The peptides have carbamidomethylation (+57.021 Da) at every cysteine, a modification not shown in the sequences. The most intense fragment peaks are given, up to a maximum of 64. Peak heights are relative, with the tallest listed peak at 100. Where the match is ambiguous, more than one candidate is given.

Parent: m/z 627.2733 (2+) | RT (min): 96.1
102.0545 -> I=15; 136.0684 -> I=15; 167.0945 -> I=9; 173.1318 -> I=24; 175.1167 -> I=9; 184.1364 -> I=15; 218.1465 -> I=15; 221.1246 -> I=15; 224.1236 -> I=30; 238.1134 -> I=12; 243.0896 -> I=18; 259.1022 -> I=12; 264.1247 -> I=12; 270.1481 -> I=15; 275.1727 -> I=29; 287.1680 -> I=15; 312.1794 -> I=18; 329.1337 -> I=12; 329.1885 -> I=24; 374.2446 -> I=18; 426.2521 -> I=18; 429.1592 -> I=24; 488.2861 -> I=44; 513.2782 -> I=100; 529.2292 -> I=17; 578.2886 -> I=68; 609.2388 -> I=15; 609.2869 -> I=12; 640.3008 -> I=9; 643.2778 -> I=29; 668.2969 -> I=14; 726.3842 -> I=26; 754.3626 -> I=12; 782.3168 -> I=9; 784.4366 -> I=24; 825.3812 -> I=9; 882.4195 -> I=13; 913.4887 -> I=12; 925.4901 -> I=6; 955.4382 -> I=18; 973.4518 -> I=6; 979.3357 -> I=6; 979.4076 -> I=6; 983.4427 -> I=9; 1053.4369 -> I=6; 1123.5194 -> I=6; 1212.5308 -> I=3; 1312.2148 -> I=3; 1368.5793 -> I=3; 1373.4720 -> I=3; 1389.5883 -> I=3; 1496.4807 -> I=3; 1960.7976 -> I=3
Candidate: (+42.01)-AEEGAS(+79.97)VNVGAK, probability 0.99
Modifications: acetylation on the N-terminus and phosphorylation on S6
Formula: C48H81N14O23P
Monoisotopic mass: 1252.5337 Da
Mass error: -1.3 ppm
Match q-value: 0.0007
Order taken from the database: A1-E3, S6-V7, A11-K12
What each peak is:
102.0545 -> I=15 imm E; 136.0684 -> I=15 ?; 167.0945 -> I=9 ?; 173.1318 -> I=24 ?; 175.1167 -> I=9 ?; 184.1364 -> I=15 ?; 218.1465 -> I=15 y2; 221.1246 -> I=15 ?; 224.1236 -> I=30 ?; 238.1134 -> I=12 ?; 243.0896 -> I=18 ?; 259.1022 -> I=12 ?; 264.1247 -> I=12 ?; 270.1481 -> I=15 ?; 275.1727 -> I=29 y3; 287.1680 -> I=15 ?; 312.1794 -> I=18 ?; 329.1337 -> I=12 ?; 329.1885 -> I=24 ?; 374.2446 -> I=18 y4; 426.2521 -> I=18 ?; 429.1592 -> I=24 b4; 488.2861 -> I=44 y5; 513.2782 -> I=100 ?; 529.2292 -> I=17 ?; 578.2886 -> I=68 precursor-H3PO4 2+; 609.2388 -> I=15 ?; 609.2869 -> I=12 ?; 640.3008 -> I=9 ?; 643.2778 -> I=29 ?; 668.2969 -> I=14 b7-H3PO4; 726.3842 -> I=26 ?; 754.3626 -> I=12 y7; 782.3168 -> I=9 b8-H3PO4; 784.4366 -> I=24 y9-H3PO4; 825.3812 -> I=9 y8; 882.4195 -> I=13 y9; 913.4887 -> I=12 y10-H3PO4; 925.4901 -> I=6 ?; 955.4382 -> I=18 ?; 973.4518 -> I=6 ?; 979.3357 -> I=6 ?; 979.4076 -> I=6 ?; 983.4427 -> I=9 ?; 1053.4369 -> I=6 ?; 1123.5194 -> I=6 ?; 1212.5308 -> I=3 ?; 1312.2148 -> I=3 ?; 1368.5793 -> I=3 ?; 1373.4720 -> I=3 ?; 1389.5883 -> I=3 ?; 1496.4807 -> I=3 ?; 1960.7976 -> I=3 ?

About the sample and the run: The enzyme used for digestion was trypsin. Run on TripleTOF 5600.